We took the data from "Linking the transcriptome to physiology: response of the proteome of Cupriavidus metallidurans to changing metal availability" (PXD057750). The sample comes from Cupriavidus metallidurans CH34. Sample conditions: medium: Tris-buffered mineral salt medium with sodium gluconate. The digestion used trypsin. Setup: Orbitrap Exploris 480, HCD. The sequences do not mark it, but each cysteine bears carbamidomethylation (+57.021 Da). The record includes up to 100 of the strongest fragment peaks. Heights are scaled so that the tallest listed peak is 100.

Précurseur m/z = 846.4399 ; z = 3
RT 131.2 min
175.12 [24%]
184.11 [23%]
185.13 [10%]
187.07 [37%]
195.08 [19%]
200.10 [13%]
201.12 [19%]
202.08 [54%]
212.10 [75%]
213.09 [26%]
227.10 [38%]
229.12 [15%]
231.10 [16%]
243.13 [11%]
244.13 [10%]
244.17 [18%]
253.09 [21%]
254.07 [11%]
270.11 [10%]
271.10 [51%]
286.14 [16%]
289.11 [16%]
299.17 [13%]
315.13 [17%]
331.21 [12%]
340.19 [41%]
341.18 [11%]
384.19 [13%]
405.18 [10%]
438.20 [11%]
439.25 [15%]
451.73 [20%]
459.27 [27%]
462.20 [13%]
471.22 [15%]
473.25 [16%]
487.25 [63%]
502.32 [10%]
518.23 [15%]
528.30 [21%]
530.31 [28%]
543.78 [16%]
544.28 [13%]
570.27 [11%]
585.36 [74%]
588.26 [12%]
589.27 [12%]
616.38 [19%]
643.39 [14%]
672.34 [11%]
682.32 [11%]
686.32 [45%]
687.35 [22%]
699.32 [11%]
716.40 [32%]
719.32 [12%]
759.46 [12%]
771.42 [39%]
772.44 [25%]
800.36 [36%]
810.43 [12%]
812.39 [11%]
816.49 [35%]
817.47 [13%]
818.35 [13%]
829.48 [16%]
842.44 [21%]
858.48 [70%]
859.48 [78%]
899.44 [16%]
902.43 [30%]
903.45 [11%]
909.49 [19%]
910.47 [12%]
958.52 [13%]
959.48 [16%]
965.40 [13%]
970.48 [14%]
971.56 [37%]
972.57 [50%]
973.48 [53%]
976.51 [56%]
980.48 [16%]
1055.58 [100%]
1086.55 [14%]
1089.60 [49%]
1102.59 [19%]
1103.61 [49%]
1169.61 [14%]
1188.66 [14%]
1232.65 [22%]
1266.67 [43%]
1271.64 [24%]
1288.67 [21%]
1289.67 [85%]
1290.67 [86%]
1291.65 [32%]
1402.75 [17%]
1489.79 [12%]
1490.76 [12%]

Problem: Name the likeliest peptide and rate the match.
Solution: {"M[Oxidation]ADKPLVMALANPNPEIMPELVK": "99%"}

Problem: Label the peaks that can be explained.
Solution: 270.11 = b3-CH4SO, 299.17 = int(LAN), 340.19 = int(PEI), 439.25 = int(PELV), 451.73 = b8++, 462.20 = b4, 471.22 = int(PEIM), 487.25 = b9++, 528.30 = y9++, 543.78 = b10++, 585.36 = y5, 672.34 = b6, 682.32 = int(PNPEIM), 716.40 = y6, 771.42 = b7, 829.48 = y7, 902.43 = b8, 909.49 = b9-CH4SO, 958.52 = y8, 973.48 = b9, 1055.58 = y9, 1086.55 = b10, 1169.61 = y10, 1266.67 = y11, 1271.64 = b12
Probable co-eluting peptide: AAPDGYTIGISTVSTMAVNPACNPK (3+, m/z 845.74): 244.17 = y2, 518.23 = y4, 686.32 = y6, 899.44 = y8, 959.48 = b10, 970.48 = y9